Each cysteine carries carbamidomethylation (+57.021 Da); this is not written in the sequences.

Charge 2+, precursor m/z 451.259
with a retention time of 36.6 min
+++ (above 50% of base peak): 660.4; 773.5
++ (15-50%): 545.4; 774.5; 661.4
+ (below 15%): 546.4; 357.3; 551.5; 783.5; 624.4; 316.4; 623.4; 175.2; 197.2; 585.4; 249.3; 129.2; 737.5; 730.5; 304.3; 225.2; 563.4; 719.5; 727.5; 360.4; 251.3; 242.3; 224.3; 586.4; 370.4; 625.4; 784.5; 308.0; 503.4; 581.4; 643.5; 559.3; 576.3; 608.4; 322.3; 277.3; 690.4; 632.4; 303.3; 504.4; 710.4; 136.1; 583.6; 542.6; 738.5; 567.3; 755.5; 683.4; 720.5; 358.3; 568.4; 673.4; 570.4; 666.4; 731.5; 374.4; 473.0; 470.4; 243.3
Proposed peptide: KLDLQER
Confidence: 0.99
Also possible: nothing close
PTMs: none; Elemental formula: C38H68N12O13; Matched intensity: 68%; Bonds covered: 6 of 6; Observed mass: 900.503 Da
Peak labels:
175.2 → y1
224.3 → b2-H2O
225.2 → b2-NH3
242.3 → b2
304.3 → y2
357.3 → b3
358.3 → b3 isotope
470.4 → b4
545.4 → y4
546.4 → y4 isotope
581.4 → b5-NH3
643.5 → y5-NH3
660.4 → y5
661.4 → y5 isotope
710.4 → b6-NH3
727.5 → b6
773.5 → y6
774.5 → y6 isotope

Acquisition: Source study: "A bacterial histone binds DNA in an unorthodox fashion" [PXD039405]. The sample: organism: Bdellovibrio bacteriovorus; material: cells; extract: sucrose gradient top fraction (soluble cytosolic proteins); method: LTQ Orbitrap Velos, CID, 120 min stepped gradient. Cleavage enzyme: trypsin. Fragmentation method: CID. Low-resolution MS/MS; allow 0.5 m/z on fragment masses.